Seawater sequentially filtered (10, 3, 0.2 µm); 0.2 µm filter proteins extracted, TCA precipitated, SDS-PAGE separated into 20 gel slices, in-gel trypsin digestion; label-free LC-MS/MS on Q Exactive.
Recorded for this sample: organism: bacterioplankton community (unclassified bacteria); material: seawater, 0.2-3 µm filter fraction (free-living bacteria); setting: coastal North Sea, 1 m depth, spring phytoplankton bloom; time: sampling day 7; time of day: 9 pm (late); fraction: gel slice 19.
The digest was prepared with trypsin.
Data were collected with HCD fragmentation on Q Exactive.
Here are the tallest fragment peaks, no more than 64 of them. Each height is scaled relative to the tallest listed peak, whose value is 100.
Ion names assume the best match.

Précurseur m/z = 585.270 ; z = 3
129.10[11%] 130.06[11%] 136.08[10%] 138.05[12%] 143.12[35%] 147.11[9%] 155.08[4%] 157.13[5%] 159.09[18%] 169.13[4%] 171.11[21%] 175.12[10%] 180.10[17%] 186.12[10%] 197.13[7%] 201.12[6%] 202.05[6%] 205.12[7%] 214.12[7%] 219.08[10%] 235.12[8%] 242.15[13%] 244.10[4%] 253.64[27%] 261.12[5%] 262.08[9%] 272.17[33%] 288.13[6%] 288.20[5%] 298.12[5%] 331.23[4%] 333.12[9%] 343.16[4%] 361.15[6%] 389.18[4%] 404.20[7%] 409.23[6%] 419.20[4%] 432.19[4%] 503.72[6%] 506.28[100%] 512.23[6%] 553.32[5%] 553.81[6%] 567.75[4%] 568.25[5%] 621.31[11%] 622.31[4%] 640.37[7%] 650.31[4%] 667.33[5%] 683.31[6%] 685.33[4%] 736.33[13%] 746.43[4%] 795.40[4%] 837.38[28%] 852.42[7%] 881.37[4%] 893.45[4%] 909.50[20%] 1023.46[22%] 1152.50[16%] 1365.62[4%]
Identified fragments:
y_1+ +R 175.12
y_2+ +P 272.17
y_3+ +H 409.23
y_3++ 205.12
y_4+ +P 506.28
y_4++ 253.64
y_6+ +DD 736.33
y_7+ +T 837.38
y_7++ 419.20
y_8+ +W 1023.46
y_8++ 512.23
y_9+ +E 1152.50
y_11+ +NV 1365.62
y_11++ 683.31
y_8-NH3++ 503.72
y_9-H2O++ 567.75
int(NV-CO) 186.12
int(NV) 214.12
int(PH) 235.12
int(WT) 288.13
int(NVE) 343.16
imm W 159.09
y_9-H2O++ isotope 568.25
Candidate: WAMNVEWTDDPHPR
Assignment confidence: probable
Molecular formula: C78H108N22O23S
Cleavages seen: 9 of 13
Neutral mass: 1752.788 Da
Stretches of unproven order: W1-M3, N4-V5